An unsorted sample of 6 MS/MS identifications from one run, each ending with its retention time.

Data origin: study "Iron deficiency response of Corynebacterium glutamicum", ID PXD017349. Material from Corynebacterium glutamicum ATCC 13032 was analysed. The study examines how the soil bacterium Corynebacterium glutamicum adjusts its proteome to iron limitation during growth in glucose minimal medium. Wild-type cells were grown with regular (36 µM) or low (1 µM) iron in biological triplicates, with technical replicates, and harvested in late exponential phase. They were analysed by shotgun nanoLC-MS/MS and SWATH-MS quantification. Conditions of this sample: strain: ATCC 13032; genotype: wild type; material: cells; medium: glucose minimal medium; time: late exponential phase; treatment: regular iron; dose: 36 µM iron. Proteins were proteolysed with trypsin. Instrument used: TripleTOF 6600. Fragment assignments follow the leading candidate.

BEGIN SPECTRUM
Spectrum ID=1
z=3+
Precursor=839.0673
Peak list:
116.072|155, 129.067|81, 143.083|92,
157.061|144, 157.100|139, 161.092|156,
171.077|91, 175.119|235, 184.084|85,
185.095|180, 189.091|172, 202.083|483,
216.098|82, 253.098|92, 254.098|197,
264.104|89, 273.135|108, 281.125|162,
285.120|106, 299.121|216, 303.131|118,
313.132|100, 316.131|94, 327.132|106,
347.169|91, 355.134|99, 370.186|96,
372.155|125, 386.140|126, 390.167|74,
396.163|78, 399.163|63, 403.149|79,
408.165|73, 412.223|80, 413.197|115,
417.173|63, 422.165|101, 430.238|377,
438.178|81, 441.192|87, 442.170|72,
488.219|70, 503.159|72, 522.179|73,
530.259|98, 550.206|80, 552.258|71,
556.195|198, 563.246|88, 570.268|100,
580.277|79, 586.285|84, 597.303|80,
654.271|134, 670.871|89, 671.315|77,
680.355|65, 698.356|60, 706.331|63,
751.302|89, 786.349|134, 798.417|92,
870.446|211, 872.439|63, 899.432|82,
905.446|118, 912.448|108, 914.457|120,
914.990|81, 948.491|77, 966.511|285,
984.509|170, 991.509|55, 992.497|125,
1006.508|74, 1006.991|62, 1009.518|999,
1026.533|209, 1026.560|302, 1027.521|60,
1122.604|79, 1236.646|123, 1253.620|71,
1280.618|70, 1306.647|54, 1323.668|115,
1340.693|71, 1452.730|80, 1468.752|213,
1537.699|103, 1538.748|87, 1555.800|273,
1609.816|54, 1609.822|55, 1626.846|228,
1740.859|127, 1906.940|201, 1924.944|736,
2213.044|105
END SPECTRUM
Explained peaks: y1 = 175.119 | y4 = 430.238 | y9 = 1026.533 | y12 = 1340.693 | y14 = 1468.752 | y15 = 1555.800 | y16 = 1626.846 | y17 = 1740.859 | y18++ = 914.457 | y19 = 1924.944 | y20++ = 1006.508 | y22 = 2213.044 | b3 = 303.131 | b4 = 390.167 | y4-H2O = 412.223 | y7-NH3 = 798.417 | y8-NH3 = 912.448 | y9-NH3 = 1009.518 | y10-NH3 = 1122.604 | y11-NH3 = 1236.646 | y12-NH3 = 1323.668 | y15-NH3 = 1538.748 | y16-NH3 = 1609.816 | y18-H2O++ = 905.446 | y19-H2O = 1906.940 | b2-H2O = 171.077 | b3-H2O = 285.120 | b4-H2O = 372.155 | a2 = 161.092 | int GA = 129.067 | int NS = 202.083 | int TN = 216.098 | int TNSN = 417.173
Call: STNSNSPSNASGASNIPNTQRPASR - 99%
Eluted at 18.2 min

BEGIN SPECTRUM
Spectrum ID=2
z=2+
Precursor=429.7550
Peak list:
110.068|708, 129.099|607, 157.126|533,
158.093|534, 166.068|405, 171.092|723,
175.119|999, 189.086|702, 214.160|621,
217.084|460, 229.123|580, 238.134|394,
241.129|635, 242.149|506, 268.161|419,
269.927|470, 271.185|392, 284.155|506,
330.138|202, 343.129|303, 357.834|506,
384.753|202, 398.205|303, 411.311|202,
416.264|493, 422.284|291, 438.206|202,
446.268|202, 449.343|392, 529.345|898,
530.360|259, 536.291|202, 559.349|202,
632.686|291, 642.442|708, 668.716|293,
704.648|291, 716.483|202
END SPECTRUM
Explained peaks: y1 = 175.119 | y3 = 416.264 | y4 = 529.345 | y5 = 642.442 | b2 = 217.084 | y1-NH3 = 158.093 | a2 = 189.086
Call: TDLIQLR - 95%
Eluted at 47.5 min

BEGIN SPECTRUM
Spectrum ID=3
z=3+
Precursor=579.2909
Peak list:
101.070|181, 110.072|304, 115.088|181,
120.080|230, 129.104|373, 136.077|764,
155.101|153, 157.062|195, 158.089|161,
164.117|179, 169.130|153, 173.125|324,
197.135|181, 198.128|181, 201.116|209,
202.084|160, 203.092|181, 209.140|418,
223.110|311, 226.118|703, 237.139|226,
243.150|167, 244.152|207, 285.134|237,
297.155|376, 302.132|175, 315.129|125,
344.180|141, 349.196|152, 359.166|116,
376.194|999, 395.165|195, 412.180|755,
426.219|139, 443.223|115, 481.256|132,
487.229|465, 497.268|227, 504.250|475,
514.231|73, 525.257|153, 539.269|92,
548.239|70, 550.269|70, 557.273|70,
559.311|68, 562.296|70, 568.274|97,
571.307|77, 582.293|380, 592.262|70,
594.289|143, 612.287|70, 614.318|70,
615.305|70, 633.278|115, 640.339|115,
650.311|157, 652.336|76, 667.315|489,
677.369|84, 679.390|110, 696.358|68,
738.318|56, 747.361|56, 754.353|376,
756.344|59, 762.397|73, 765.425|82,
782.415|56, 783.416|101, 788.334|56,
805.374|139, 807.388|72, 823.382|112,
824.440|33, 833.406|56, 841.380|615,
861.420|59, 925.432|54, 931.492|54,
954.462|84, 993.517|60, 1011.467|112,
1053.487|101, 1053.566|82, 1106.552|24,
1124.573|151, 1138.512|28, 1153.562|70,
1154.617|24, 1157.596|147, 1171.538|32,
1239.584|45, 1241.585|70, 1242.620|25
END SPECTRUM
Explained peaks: y4 = 376.194 | y5 = 504.250 | y6 = 667.315 | y7 = 754.353 | y8 = 841.380 | y9 = 954.462 | y10 = 1011.467 | y11 = 1124.573 | y12 = 1239.584 | b5 = 497.268 | b6 = 612.287 | b8 = 782.415 | y4-NH3 = 359.166 | y5-NH3 = 487.229 | y8-H2O = 823.382 | y8-H2O++ = 412.180 | y11-H2O = 1106.552 | b6-H2O = 594.289 | a2 = 173.125 | int GSG = 202.084 | int PQA = 297.155 | int QAD = 315.129 | immonium Q = 101.070 | immonium Y = 136.077
Call: LSPQADIGLSSYQGSGR - 99%
Eluted at 49.1 min

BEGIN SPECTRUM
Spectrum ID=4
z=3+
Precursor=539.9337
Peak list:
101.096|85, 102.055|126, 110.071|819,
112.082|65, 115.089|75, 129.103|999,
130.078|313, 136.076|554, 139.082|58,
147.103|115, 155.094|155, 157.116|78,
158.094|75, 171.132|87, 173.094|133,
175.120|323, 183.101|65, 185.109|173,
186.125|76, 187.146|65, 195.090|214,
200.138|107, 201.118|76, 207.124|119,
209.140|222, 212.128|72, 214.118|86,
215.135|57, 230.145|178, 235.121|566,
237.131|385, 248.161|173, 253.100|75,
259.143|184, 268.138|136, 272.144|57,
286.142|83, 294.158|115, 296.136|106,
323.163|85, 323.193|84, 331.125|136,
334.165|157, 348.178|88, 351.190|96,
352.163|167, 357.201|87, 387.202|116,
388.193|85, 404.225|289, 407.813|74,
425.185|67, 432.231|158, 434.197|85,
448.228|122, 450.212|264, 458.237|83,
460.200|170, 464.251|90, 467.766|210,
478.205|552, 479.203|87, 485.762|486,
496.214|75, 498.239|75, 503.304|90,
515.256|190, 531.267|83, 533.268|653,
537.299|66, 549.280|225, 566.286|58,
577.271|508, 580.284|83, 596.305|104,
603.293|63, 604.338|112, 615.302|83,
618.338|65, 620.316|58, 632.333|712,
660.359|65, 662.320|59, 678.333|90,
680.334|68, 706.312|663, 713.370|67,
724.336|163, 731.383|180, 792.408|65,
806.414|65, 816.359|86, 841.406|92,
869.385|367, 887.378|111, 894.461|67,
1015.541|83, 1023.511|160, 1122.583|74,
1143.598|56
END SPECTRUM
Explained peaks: y1 = 175.120 | y3 = 404.225 | y4 = 533.268 | y5 = 632.333 | y7 = 894.461 | y8 = 1023.511 | y9 = 1122.583 | b5 = 496.214 | b7 = 724.336 | b8 = 887.378 | y1-NH3 = 158.094 | y2-NH3 = 259.143 | y3-NH3 = 387.202 | y4-H2O = 515.256 | y5-NH3 = 615.302 | y6-H2O++ = 357.201 | b5-H2O = 478.205 | b6-H2O = 577.271 | b7-H2O = 706.312 | b8-H2O = 869.385 | a1 = 102.055 | a2 = 173.094 | int GTH = 296.136 | immonium H = 110.071 | immonium Y = 136.076
Call: EAGTHVEYVVEQTR - 99%
Eluted at 30.6 min

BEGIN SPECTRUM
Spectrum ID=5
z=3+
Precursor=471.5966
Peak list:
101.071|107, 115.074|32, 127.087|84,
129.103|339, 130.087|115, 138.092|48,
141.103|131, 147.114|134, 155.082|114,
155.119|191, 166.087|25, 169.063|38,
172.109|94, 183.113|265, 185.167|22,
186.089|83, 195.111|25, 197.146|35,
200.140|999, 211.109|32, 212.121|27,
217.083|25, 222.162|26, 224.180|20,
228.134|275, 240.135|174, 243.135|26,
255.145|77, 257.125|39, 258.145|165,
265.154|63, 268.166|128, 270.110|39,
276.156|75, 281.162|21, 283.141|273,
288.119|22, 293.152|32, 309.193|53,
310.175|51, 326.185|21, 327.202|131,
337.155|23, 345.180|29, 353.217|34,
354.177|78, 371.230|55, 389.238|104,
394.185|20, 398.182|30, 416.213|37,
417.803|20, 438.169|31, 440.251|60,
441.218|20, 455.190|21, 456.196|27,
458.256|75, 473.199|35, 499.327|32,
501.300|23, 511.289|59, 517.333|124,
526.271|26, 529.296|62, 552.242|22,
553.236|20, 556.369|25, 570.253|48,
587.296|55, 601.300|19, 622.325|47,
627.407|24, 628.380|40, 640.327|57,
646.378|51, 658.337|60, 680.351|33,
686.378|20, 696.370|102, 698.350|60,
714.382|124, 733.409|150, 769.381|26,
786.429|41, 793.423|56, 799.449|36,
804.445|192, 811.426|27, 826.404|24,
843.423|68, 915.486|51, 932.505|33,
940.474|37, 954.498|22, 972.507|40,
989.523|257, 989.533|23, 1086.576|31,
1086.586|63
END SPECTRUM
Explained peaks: y1 = 147.114 | y2 = 276.156 | y3 = 389.238 | y4 = 517.333 | y5 = 646.378 | y6 = 733.409 | y7 = 804.445 | y8 = 932.505 | y9 = 989.523 | y10 = 1086.576 | b2 = 228.134 | b3 = 327.202 | y1-H2O = 129.103 | y1-NH3 = 130.087 | y2-H2O = 258.145 | y3-H2O = 371.230 | y4-H2O = 499.327 | y7-H2O = 786.429 | y8-NH3 = 915.486 | y9-NH3 = 972.507 | b2-NH3 = 211.109 | b3-H2O = 309.193 | b3-NH3 = 310.175 | a2 = 200.140 | int PG-CO = 127.087 | int PG = 155.082 | int GQ = 186.089 | int SE = 217.083 | int LE = 243.135 | int GQA = 257.125 | int ASE-H2O = 270.110 | int PGQ = 283.141 | int ASE = 288.119 | int SEK = 345.180 | int PGQA = 354.177 | int ASEK = 416.213 | int PGQASE = 570.253 | immonium Q = 101.071
Call: NLVPGQASEKLEK - 99%
Eluted at 30.1 min

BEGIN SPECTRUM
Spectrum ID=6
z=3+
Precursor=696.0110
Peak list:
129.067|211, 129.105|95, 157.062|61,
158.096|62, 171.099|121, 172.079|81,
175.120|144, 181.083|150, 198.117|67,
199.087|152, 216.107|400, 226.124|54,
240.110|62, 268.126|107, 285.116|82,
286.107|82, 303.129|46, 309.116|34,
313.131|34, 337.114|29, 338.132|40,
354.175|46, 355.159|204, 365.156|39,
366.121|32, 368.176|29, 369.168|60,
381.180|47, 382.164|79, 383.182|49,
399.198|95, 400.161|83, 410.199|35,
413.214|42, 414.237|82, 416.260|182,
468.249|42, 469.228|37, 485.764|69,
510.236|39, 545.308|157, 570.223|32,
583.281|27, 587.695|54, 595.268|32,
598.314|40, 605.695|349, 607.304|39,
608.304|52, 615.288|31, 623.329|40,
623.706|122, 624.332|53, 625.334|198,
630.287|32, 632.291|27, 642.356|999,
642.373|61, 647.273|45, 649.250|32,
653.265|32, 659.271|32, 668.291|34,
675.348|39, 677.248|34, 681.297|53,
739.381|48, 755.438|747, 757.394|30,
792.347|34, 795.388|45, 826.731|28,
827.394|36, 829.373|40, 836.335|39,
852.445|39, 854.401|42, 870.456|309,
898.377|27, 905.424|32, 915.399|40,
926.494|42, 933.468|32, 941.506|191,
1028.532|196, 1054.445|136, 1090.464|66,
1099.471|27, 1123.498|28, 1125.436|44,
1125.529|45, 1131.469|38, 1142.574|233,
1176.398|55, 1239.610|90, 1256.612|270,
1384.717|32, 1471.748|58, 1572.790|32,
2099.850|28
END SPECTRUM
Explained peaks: y1 = 175.120 | y3 = 416.260 | y4 = 545.308 | y5 = 642.356 | y6 = 755.438 | y7 = 870.456 | y8 = 941.506 | y9 = 1028.532 | y10 = 1142.574 | y11 = 1256.612 | y12 = 1384.717 | y13 = 1471.748 | y14 = 1572.790 | b3 = 303.129 | y5-NH3 = 625.334 | y7-H2O = 852.445 | b3-H2O = 285.116 | b3-NH3 = 286.107 | int PEQ = 355.159 | int PTSK = 414.237
Call: TNSNPTSKNNSADLPEQLR - 99%
Eluted at 31.0 min